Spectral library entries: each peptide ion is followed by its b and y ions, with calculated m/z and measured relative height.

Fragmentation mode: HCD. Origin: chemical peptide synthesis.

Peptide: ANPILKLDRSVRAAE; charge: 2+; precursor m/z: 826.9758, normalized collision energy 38
148.060 192 y1
186.087 999 b2
219.098 97 y2
283.140 906 b3
394.722 275 y7^2
396.224 490 b4
446.236 82 y4
509.308 84 b5
572.825 103 y10^2
629.367 114 y11^2
632.336 261 y6
682.412 340 b12^2
734.436 953 y13^2
750.487 108 b7
753.449 128 b14^2
788.437 612 y7
791.457 127 y14^2
865.514 247 b8

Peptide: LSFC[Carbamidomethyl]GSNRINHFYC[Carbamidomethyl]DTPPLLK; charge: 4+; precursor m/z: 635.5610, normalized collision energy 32
147.113 948 y1
187.144 119 y3^2
201.123 959 b2
260.197 614 y2
284.197 132 y5^2
348.192 47 b3
470.334 248 y4
553.781 73 y9^2
567.386 999 y5
627.315 162 y10^2
643.807 85 b11^2
652.276 76 b6
668.434 556 y6
678.007 120 y17^3
695.845 166 y11^2
717.341 72 b12^2
731.351 612 y18^3
780.374 704 y19^3
783.461 253 y7
798.377 76 b20^3
809.384 959 y20^3
936.401 94 b15^2
943.492 573 y8
944.480 279 y15^2
1016.507 338 y17^2
1096.522 273 y18^2
1106.555 540 y9
1140.520 76 b19^2
1149.547 78 b10
1253.623 79 y10

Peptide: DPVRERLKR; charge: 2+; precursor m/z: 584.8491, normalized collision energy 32
175.119 45 y1
303.214 2 y2
416.298 7 y3
429.275 4 y6^2
468.257 4 b4
478.809 9 y7^2
527.336 999 y8^2
572.399 10 y4
597.299 4 b5
701.442 3 y5

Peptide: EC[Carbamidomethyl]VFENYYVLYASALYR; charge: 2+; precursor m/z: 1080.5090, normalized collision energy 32
175.119 402 y1
290.081 754 b2
389.149 400 b3
451.266 101 y3
536.217 109 b4
609.336 188 y5
680.373 712 y6
843.436 843 y7
956.520 965 y8
1055.588 878 y9
1218.652 999 y10
1381.715 412 y11
1495.758 611 y12
1624.801 490 y13
1771.869 356 y14

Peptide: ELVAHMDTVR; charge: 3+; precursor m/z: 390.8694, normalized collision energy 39
175.119 706 y1
243.134 11 b2
274.187 89 y2
375.235 493 y3
379.684 475 y6^2
415.203 73 y7^2
490.262 396 y4
621.302 999 y5
758.361 111 y6
829.398 55 y7

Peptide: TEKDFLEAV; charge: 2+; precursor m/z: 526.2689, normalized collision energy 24
118.086 531 y1
189.123 982 y2
231.098 208 b2
318.166 102 y3
359.193 24 b3
367.690 54 b6^2
411.224 24 y7^2
431.250 31 y4
432.211 506 b7^2
467.729 694 b8^2
474.219 42 b4
578.318 9 y5
621.288 106 b5
693.345 8 y6
734.372 333 b6
821.440 288 y7
863.415 999 b7
934.452 681 b8
950.483 28 y8

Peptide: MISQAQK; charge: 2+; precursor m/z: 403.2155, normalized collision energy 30
147.113 176 y1
245.132 107 b2
275.171 88 y2
332.164 9 b3
346.208 194 y3
474.267 32 y4
561.299 999 y5
659.318 17 b6
674.383 306 y6

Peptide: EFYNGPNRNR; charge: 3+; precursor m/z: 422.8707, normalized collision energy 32
175.119 999 y1
289.162 95 y2
328.683 54 y5^2
357.194 488 y6^2
414.215 810 y7^2
495.747 765 y8^2
569.281 151 y9^2

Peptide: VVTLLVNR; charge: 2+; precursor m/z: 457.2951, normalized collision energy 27
175.119 20 y1
199.144 260 b2
251.161 5 y4^2
289.162 31 y2
300.192 73 b3
307.703 6 y5^2
358.227 21 y6^2
388.230 155 y3
407.761 3 y7^2
413.276 18 b4
501.314 323 y4
526.360 8 b5
614.398 170 y5
715.446 999 y6
814.515 63 y7

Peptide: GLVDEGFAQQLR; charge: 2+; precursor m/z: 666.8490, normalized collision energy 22
171.113 281 b2
175.119 241 y1
270.181 394 b3
288.203 214 y2
385.208 229 b4
410.227 5 y7^2
416.262 314 y3
474.749 52 y8^2
514.251 342 b5
532.262 124 y9^2
544.320 405 y4
571.272 130 b6
581.796 726 y10^2
615.357 727 y5
638.338 28 y11^2
718.341 226 b7
762.426 346 y6
789.378 166 b8
819.447 999 y7
917.436 104 b9
948.490 341 y8
1045.495 121 b10
1063.517 851 y9
1158.579 112 b11
1162.585 122 y10

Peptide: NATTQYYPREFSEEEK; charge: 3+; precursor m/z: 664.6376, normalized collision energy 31
147.113 140 y1
186.087 288 b2
203.103 24 y3^2
276.155 190 y2
287.135 83 b3
388.183 9 b4
405.198 58 y3
534.241 15 y4
575.772 243 y9^2
621.273 58 y5
657.304 261 y10^2
729.836 9 b12^2
738.836 493 y11^2
768.341 33 y6
794.357 205 b13^2
802.865 410 y12^2
853.389 754 y13^2
858.879 9 b14^2
897.384 31 y7
903.913 999 y14^2
939.421 131 b8
939.431 131 y15^2
1150.537 156 y9
1313.601 70 y10
1458.665 11 b12
1476.664 52 y11

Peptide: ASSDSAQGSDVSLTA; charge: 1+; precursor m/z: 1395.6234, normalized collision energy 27
647.263 440 b7
791.317 378 b9
906.344 999 b10
1005.412 857 b11
1092.444 471 b12
1205.528 374 b13
1306.576 278 b14